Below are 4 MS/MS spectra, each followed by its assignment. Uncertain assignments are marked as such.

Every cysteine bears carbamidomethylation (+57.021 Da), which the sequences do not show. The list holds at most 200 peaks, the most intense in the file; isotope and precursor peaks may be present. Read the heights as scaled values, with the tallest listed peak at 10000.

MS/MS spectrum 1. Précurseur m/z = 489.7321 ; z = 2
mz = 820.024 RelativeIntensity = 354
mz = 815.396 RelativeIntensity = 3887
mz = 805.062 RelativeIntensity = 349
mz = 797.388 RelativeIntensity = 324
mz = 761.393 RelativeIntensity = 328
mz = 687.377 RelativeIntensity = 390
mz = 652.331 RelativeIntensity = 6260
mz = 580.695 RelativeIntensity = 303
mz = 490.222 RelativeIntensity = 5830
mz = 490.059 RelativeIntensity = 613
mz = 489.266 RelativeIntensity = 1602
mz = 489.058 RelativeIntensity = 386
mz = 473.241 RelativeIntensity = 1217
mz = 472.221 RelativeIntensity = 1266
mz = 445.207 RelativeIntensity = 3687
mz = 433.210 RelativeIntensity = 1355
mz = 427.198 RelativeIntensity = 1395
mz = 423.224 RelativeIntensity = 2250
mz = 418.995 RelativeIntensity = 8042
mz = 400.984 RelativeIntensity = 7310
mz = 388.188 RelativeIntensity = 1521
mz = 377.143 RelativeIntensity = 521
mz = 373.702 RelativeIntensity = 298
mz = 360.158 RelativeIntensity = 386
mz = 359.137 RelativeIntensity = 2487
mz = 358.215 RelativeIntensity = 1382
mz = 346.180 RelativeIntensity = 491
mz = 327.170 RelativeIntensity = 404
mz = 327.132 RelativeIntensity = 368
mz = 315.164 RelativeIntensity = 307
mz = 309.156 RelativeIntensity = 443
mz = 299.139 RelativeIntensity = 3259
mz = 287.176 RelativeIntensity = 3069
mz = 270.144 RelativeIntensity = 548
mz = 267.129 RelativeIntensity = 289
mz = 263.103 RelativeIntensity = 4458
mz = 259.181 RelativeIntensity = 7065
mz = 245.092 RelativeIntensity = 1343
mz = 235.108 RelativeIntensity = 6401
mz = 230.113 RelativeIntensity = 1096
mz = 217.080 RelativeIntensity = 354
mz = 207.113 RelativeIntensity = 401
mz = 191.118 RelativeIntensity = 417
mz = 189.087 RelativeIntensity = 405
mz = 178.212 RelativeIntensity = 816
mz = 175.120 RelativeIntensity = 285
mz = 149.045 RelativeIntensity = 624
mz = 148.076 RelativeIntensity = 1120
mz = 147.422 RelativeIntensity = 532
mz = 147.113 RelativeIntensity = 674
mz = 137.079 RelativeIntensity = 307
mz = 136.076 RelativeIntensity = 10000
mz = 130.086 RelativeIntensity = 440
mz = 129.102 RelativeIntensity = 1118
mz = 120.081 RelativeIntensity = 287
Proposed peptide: YYTQFEK
Match confidence: 0.80
Precursor neutral mass: 977.450 Da
Annotated peaks:
F immonium 120.081
y_1-H2O+ 129.102
y_1-NH3+ 130.086
Y immonium 136.076
Y immonium iso1 137.079
y_1+ 147.113
a_2+ 299.139
b_2+ 327.132
y_3+ 423.224
y_5+ 652.331
y_6-H2O+ 797.388
y_6+ 815.396

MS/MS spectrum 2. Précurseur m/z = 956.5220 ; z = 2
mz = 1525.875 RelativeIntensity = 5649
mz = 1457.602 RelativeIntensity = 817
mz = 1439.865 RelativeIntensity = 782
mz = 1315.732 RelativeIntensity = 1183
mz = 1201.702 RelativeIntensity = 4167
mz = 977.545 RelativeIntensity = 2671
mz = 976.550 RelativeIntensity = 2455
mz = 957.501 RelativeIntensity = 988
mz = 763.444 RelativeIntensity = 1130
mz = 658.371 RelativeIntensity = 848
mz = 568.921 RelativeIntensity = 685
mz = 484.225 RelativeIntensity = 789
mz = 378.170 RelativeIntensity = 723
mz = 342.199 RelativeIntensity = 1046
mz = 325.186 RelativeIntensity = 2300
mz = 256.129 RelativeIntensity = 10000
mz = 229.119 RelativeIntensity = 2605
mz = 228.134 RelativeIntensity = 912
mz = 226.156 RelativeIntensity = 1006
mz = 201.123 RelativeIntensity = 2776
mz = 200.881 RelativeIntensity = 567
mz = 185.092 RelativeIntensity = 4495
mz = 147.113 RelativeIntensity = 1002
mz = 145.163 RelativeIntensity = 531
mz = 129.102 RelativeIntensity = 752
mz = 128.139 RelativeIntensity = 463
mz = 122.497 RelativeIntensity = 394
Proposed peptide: [+42.0106]-AAAMPINPKPFLNSLTGK
Match confidence: 0.90
Modifications: acetylation on the N-terminus
Precursor error: +0.3 ppm
Precursor neutral mass: 1911.029 Da
Annotated peaks:
y_1-H2O+ 129.102
y_1+ 147.113
b_2+ 185.092
int(SL) 201.123
int(PK) 226.156
a_3+ 228.134
b_3+ 256.129
int(PIN) 325.186
b_5+ 484.225
y_12++ 658.371
y_14++ 763.444
y_9+ 976.550
y_11+ 1201.702
y_12+ 1315.732
y_14+ 1525.875

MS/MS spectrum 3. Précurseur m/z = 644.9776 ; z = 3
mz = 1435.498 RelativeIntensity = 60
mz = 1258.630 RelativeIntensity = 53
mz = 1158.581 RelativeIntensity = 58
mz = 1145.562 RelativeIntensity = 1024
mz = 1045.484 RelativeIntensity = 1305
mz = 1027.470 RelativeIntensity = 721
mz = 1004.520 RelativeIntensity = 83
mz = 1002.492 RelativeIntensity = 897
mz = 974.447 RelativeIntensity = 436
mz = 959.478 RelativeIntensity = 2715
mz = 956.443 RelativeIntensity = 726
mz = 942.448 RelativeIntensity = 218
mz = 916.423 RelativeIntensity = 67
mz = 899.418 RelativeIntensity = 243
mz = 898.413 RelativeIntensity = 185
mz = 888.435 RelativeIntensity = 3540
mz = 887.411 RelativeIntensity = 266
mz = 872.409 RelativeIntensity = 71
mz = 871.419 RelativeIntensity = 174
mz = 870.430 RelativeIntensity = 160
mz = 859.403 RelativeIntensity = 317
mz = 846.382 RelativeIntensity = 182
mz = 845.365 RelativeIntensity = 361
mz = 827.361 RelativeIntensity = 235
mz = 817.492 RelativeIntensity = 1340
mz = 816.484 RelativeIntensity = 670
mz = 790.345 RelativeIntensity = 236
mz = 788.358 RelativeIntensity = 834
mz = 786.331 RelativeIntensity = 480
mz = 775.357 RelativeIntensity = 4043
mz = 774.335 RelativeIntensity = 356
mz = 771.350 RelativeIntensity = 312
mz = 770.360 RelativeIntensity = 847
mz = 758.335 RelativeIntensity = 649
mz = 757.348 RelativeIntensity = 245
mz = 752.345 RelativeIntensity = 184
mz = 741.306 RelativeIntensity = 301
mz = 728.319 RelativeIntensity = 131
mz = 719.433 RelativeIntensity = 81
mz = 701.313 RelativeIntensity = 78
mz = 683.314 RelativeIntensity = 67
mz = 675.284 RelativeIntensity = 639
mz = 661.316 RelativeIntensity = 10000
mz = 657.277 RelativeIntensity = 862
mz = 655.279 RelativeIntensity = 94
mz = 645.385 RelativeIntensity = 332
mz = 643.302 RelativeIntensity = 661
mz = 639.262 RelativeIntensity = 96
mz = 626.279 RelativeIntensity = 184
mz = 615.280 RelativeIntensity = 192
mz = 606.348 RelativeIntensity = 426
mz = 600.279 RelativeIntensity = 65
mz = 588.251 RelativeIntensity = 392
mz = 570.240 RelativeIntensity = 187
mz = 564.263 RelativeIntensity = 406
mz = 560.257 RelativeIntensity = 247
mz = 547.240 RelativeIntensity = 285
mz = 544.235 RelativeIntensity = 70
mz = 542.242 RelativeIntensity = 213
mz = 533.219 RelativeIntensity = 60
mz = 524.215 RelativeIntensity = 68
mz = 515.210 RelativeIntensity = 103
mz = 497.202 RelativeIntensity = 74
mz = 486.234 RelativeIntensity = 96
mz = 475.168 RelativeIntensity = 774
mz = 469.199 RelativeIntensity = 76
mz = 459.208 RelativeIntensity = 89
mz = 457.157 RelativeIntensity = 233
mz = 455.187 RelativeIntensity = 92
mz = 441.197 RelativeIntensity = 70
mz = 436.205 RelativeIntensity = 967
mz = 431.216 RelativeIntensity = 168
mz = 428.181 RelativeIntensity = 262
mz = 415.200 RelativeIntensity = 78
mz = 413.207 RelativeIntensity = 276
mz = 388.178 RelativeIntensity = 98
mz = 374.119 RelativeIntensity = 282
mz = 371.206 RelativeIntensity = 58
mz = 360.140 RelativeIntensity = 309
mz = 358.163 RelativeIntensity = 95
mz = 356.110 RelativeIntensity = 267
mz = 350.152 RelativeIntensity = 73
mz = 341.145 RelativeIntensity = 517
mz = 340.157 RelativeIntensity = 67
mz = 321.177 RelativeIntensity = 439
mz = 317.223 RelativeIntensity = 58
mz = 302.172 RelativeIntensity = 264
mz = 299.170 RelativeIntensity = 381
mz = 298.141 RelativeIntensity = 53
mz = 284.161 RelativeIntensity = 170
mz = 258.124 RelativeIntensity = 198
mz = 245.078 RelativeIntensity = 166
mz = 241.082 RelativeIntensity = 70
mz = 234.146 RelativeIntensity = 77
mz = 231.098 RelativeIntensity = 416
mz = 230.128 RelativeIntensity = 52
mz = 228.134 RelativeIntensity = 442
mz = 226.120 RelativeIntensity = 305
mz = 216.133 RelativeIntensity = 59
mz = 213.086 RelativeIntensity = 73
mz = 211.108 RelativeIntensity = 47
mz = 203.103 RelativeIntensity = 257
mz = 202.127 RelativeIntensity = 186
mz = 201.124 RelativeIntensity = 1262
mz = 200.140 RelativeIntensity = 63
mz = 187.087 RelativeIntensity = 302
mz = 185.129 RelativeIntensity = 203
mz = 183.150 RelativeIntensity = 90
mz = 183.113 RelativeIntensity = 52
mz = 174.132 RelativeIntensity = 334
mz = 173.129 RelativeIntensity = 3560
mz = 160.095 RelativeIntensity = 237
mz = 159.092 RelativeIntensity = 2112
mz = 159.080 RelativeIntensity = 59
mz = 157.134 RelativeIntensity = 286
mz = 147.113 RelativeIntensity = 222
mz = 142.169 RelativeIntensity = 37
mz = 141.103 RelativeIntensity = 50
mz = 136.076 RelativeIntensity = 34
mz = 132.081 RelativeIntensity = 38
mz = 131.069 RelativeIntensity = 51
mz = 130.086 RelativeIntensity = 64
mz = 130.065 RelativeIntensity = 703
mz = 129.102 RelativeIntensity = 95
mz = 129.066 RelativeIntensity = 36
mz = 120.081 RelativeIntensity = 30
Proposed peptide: SLTEEDLWALNPQDSSK
Match confidence: 0.99
Modifications: none
Precursor error: -0.1 ppm
Precursor neutral mass: 1931.911 Da
Annotated peaks:
y_1-H2O+ 129.102
y_1-NH3+ 130.086
y_1+ 147.113
int(AL-CO) 157.134
W immonium 159.092
W immonium iso1 160.095
a_2+ 173.129
a_2+ iso1 174.132
b_2-H2O+ 183.113
int(AL) 185.129
int(LN-CO) 200.140
b_2+ 201.124
b_2+ iso1 202.127
int(TE-CO) 203.103
int(TE-H2O) 213.086
y_2-H2O+ 216.133
int(PQ) 226.120
int(LN) 228.134
int(WA-CO) 230.128
int(TE) 231.098
y_2+ 234.146
int(ED) 245.078
int(WA) 258.124
b_3-H2O+ 284.161
int(ALN) 299.170
b_3+ 302.172
y_3+ 321.177
int(PQD) 341.145
int(EED-H2O) 356.110
int(EDL) 358.163
int(TEE) 360.140
int(LWA) 371.206
int(EED) 374.119
b_4-H2O+ 413.207
int(DLW) 415.200
int(PQDS) 428.181
b_4+ 431.216
y_4+ 436.205
int(NPQD) 455.187
int(TEED) 475.168
int(DLWA) 486.234
int(PQDSS) 515.210
b_5-H2O+ 542.242
y_5-NH3+ 547.240
b_5+ 560.257
y_5+ 564.263
y_6-H2O+ 643.302
b_6-H2O+ 657.277
y_6+ 661.316
b_6+ 675.284
y_7-H2O+ 757.348
y_7-NH3+ 758.335
b_7-H2O+ 770.360
y_7+ 775.357
y_8-H2O+ 870.430
y_8-NH3+ 871.419
y_8+ 888.435
y_9-NH3+ 942.448
b_8-H2O+ 956.443
y_9+ 959.478
b_8+ 974.447
b_9-H2O+ 1027.470
b_9+ 1045.484
y_10+ 1145.562
b_10+ 1158.581

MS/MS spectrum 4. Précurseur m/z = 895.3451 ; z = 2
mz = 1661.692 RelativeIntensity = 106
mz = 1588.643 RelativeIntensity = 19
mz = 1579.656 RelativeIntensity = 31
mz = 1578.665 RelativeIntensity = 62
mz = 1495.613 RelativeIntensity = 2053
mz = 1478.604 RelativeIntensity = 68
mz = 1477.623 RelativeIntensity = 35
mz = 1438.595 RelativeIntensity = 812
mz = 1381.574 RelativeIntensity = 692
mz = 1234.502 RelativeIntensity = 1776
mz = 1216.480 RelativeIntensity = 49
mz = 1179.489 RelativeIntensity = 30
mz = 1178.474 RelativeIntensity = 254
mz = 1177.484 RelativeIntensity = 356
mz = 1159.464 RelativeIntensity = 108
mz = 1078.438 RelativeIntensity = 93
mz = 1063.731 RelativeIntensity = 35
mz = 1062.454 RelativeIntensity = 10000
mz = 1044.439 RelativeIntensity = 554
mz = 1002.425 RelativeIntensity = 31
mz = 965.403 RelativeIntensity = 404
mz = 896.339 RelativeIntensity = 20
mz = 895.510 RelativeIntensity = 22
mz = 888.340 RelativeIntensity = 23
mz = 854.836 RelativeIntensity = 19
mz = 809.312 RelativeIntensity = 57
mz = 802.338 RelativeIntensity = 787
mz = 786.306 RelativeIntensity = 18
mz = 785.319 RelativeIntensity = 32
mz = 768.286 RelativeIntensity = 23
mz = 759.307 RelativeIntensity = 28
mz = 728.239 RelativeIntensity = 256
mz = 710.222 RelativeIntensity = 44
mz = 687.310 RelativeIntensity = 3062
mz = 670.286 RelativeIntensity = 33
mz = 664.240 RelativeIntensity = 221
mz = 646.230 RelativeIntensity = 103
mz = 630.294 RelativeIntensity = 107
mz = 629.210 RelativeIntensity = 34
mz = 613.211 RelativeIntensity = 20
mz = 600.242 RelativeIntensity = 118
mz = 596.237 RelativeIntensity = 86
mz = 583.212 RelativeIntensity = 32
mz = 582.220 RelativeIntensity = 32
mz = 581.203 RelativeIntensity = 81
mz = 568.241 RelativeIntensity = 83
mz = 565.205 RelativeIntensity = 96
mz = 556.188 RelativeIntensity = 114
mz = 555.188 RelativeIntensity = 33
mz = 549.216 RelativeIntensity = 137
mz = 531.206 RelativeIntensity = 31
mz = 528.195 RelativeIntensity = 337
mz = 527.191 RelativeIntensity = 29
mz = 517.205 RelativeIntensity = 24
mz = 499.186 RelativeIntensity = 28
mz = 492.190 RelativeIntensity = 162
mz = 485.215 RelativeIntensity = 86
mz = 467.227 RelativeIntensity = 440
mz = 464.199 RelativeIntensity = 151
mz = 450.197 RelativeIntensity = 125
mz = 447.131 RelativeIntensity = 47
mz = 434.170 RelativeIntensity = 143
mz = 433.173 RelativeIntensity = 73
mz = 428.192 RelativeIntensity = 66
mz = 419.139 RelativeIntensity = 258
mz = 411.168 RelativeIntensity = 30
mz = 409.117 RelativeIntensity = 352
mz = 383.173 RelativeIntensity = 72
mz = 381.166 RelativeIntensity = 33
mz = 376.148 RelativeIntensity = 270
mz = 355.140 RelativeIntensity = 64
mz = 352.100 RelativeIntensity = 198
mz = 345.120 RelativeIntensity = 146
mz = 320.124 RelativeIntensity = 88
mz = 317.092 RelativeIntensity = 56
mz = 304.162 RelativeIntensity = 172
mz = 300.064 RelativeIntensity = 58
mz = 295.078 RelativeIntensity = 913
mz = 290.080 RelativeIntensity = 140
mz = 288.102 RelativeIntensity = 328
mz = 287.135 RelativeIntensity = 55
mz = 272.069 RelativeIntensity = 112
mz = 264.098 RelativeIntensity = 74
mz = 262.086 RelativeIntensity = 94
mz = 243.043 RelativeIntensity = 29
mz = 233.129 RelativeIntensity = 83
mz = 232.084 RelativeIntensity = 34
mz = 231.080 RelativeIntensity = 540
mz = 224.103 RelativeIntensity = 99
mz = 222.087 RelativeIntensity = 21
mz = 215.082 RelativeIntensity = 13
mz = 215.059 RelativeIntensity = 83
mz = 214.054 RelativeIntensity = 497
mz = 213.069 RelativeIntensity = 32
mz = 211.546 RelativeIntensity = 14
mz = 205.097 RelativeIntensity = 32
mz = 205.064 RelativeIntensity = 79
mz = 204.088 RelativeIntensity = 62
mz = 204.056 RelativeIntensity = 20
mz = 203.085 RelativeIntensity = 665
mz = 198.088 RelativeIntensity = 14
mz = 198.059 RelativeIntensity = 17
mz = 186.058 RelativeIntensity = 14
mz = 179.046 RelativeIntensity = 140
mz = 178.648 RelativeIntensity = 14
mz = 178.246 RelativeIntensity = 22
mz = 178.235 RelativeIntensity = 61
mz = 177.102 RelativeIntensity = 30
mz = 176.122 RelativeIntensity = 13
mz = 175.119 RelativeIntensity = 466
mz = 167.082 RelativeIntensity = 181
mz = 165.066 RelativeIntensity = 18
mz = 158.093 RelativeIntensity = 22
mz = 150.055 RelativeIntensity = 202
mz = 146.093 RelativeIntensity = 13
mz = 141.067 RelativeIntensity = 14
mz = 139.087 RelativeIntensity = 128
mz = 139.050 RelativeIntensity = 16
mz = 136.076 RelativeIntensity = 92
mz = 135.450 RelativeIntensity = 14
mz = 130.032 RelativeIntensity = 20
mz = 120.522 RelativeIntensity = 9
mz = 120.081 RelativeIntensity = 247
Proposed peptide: M[+15.9949]M[+15.9949]GGFGDPYDGYYER
Match confidence: 0.99
Modifications: oxidation on M1 and oxidation on M2
Precursor error: -0.2 ppm
Precursor neutral mass: 1788.676 Da
Annotated peaks:
F immonium 120.081
Y immonium 136.076
y_1-NH3+ 158.093
y_1+ 175.119
y_1+ iso1 176.122
int(GF-CO) 177.102
int(M[+15.9949]G) 205.064
int(GF) 205.097
b_2-CH4SO+ 231.080
b_2-CH4SO+ iso1 232.084
int(M[+15.9949]GG) 262.086
y_2-NH3+ 287.135
b_3-CH4SO+ 288.102
b_2+ 295.078
y_2+ 304.162
int(FGD) 320.124
b_4-CH4SO+ 345.120
b_3+ 352.100
int(DPY) 376.148
int(GDPY) 433.173
y_3-NH3+ 450.197
y_3+ 467.227
b_5-CH4SO+ 492.190
int(YDGY) 499.186
a_5+ 528.195
b_6-CH4SO+ 549.216
b_5+ 556.188
int(PYDGY) 596.237
b_6+ 613.211
y_4+ 630.294
b_7-CH4SO+ 664.240
y_5-NH3+ 670.286
y_5+ 687.310
b_7-H2O+ 710.222
b_7+ 728.239
y_6-NH3+ 785.319
y_6+ 802.338
y_7+ 965.403
y_8-H2O+ 1044.439
y_8+ 1062.454
y_9-H2O+ 1159.464
y_9+ 1177.484
y_10+ 1234.502
y_11+ 1381.574
y_12+ 1438.595
y_13+ 1495.613

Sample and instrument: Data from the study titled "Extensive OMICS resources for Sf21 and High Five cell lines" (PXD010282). The study's record names Spodoptera frugiperda and Trichoplusia ni. Cleavage enzyme: trypsin. Fragments with a clear isotope pattern were recalculated as singly charged ions.